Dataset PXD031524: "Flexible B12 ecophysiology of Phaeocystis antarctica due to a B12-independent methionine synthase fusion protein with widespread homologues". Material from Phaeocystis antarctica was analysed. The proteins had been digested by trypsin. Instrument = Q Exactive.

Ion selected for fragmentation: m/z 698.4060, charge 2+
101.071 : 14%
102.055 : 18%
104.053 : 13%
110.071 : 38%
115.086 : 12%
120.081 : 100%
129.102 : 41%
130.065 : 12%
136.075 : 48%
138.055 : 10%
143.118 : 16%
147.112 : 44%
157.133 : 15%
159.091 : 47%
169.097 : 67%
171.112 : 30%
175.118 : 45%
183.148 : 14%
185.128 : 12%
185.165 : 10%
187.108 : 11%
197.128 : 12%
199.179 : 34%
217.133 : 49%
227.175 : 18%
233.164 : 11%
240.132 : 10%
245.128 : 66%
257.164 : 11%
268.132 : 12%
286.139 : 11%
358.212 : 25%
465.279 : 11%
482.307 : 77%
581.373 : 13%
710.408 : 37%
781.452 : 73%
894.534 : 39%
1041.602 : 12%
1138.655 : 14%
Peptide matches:
#1 VSAPFLAEVPPLR (confidence 0.99)
Modifications: none
Intensity explained: 61%
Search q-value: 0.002
From protein: Adenosine kinase (PANT1444_LOCUS18056, A0A7S0HYE6)
Location: 175-187
Peptide ends: one end was not made by the enzyme
Fragment assignments:
102.06	imm. E
120.08	imm. F
157.13	int(LA-CO)
169.10	b2-H2O+
175.12	y1+
185.13	int(LA)
187.11	b2+
197.13	int(VP)
217.13	int(PF-CO)
240.13	b3-H2O+
245.13	int(PF)
358.21	int(PFL)
465.28	y4-NH3+
482.31	y4+
581.37	y5+
710.41	y6+
781.45	y7+
894.53	y8+
1041.60	y9+
1138.66	y10+